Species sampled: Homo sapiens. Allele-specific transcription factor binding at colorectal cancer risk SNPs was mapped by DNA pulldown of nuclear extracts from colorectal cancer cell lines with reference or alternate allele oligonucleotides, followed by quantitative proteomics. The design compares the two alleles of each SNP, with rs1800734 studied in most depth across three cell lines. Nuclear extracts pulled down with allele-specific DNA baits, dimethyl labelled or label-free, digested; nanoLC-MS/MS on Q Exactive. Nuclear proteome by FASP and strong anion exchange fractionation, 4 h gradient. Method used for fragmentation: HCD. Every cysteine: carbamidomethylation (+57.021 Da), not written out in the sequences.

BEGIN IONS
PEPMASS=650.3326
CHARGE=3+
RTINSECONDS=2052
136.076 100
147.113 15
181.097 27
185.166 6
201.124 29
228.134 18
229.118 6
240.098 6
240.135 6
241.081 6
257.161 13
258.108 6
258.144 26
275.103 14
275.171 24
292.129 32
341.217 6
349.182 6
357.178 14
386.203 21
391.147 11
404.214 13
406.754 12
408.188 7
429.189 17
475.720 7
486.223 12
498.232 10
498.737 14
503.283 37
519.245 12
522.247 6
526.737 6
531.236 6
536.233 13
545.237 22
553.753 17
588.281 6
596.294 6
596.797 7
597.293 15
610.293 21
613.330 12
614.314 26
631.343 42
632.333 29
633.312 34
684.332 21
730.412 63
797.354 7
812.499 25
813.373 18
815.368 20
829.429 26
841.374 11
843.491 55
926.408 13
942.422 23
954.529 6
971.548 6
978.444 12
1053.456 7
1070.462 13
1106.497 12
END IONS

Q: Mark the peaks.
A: 147.113 (y1 +K), 275.171 (y2 +Q), 404.214 (y3 +E), 503.283 (y4 +V), 631.343 (y5 +Q), 730.412 (y6 +V), 843.491 (y7 +L), 971.548 (y8 +Q), 632.333 (y10²⁺ +EY), 829.429 (y13²⁺ +HKE), 292.129 (b2 +YQ), 429.189 (b3 +H), 815.368 (b6 +KEE), 408.188 (b6²⁺), 978.444 (b7 +Y), 1106.497 (b8 +Q), 553.753 (b8²⁺), 610.293 (b9²⁺ +L), 257.161 (y2-H2O), 258.144 (y2-NH3), 386.203 (y3-H2O), 613.330 (y5-H2O), 614.314 (y5-NH3), 954.529 (y8-NH3), 275.103 (b2-NH3), 797.354 (b6-H2O), 545.237 (b8-NH3²⁺), 201.124 (int(VE-CO)), 228.134 (int(VQ)), 229.118 (int(VE)), 240.098 (int(EQ-H2O)), 258.108 (int(EQ)), 341.217 (int(QLV)), 357.178 (int(QVE)), 136.076 (immonium Y)

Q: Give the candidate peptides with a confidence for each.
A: YQHKEEYQLVQVEQK
How sure: almost certain, 99%
Could also be: n/a

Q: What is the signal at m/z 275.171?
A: The ion observed at m/z 275.171 is y2. It represents the last 2 residues (QK), charge 1+.